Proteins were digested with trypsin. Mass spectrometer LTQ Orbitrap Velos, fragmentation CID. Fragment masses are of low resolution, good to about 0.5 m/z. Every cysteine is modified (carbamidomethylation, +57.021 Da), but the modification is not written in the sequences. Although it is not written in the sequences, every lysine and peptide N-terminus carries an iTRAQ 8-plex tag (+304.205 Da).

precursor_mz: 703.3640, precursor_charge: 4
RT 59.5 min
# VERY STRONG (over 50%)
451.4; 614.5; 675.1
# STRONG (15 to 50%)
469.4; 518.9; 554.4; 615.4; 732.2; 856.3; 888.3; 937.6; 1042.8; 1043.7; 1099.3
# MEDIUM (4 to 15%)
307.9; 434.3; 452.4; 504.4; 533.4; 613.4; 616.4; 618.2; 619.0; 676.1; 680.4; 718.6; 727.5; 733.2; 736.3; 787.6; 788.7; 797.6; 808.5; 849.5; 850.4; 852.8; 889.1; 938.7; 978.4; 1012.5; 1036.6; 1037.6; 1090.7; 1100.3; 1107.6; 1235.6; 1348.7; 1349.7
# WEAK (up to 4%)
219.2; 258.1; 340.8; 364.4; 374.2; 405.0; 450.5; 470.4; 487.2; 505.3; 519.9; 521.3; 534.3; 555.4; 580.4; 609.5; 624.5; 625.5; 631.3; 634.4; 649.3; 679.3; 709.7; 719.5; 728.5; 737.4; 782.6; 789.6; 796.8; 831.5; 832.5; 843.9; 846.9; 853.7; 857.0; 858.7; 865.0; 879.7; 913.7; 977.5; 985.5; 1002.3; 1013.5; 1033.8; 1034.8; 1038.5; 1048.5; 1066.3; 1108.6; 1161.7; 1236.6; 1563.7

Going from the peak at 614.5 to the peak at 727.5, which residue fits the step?
The separation is 113.0, consistent with leucine or isoleucine (L/I) at residue mass 113.1.

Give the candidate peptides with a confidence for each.
EVM(ox)QEVAQLSQFDEELYK
Estimated confidence: 0.99

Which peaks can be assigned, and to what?
614.5: y2, 451.4: y1, 675.1: b9(2+), 1042.8: b15(2+), 732.2: y9(2+), 937.6: b5 or y13(2+), 615.4: y2 isotope, 518.9: b6(2+), 469.4: b5(2+), 554.4: b7(2+), 888.3: y12(2+), 1099.3: b16(2+), 856.3: b12(2+), 727.5: y3, 1036.6: b6, 852.8: y11(2+), 533.4: b2, 718.6: b10(2+), 452.4: y1 isotope, 434.3: b1, 788.7: y10(2+), 1348.7: b9, 1107.6: b7, 680.4: b3, 1349.7: b9 isotope, 1235.6: b8, 1037.6: b6 isotope, 808.5: b4, 782.6: b11(2+), 1236.6: b8 isotope, 1066.3: y15(2+), 913.7: b13(2+), 1108.6: b7 isotope, 728.5: y3 isotope, 1002.3: y14(2+), 364.4: y3(2+), 534.3: b2 isotope